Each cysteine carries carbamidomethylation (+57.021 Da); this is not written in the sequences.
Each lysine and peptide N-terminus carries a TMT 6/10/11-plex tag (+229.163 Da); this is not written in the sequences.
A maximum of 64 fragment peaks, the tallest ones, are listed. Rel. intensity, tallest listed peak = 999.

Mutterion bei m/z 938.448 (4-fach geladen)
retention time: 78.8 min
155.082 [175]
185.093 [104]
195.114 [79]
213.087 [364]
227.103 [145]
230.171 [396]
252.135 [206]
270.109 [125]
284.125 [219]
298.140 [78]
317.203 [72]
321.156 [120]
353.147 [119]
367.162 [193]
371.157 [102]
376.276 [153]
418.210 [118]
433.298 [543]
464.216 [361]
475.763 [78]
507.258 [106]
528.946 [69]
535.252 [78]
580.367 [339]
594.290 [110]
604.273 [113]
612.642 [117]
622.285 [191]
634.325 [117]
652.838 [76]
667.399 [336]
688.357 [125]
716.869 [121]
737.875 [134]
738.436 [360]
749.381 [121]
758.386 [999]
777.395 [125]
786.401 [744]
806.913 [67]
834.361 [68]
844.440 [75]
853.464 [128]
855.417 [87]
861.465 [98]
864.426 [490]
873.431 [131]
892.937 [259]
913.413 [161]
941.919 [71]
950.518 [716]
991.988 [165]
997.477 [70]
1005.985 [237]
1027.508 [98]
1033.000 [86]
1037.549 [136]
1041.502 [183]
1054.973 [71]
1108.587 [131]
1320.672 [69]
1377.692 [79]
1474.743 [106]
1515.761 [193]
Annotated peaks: PG internal = 155.082, SP internal = 185.093, PP internal = 195.114, PD internal = 213.087, PE internal = 227.103, whole tag = 230.171, PPG internal = 252.135, PDG internal = 270.109, GPE internal = 284.125, PEA internal = 298.140, b1 = 317.203, PDGP internal = 367.162, PDAS internal = 371.157, y1 = 376.276, y2 = 433.298, PPGPD internal = 464.216, y7^2 = 475.763, PPGPDA internal = 535.252, y3 = 580.367, b4 = 634.325, b11^2 = 652.838, y4 = 667.399, b12^2 = 688.357, b13^2 = 716.869, y13^2 = 737.875, y5 = 738.436, b14-H3PO4^2 = 758.386, y14-H2O^2 = 777.395, y14^2 = 786.401, b15-H3PO4^2 = 806.913, b6-NH3 = 844.440, y6 = 853.464, b6 = 861.465, b16-H3PO4^2 = 864.426, b17-H3PO4^2 = 892.937, b16^2 = 913.413, b17^2 = 941.919, y7 = 950.518, b19-H3PO4^2 = 1005.985, y8 = 1037.549, b20-H3PO4^2 = 1041.502, b19^2 = 1054.973, y9 = 1108.587, y11 = 1320.672, y12 = 1377.692, y13 = 1474.743, b14-H3PO4 = 1515.761
Possible peptides:
* SSTEARPGTSTAGT[+79.9663]PDGPEAPPGPDASPDASFGK: 0.99
Molecular formula: C150[13C]8H247N40[15N]2O61P
Calculated mass: 3749.7464 Da
Explained intensity: 84%

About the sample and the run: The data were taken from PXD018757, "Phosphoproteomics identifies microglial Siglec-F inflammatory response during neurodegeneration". Species: Mus musculus. Experimental condition: method: TMT labelled, phosphopeptide enrichment, LC-MS/MS. The peptides come from proteins digested with trypsin. The peptide ions were fragmented by HCD.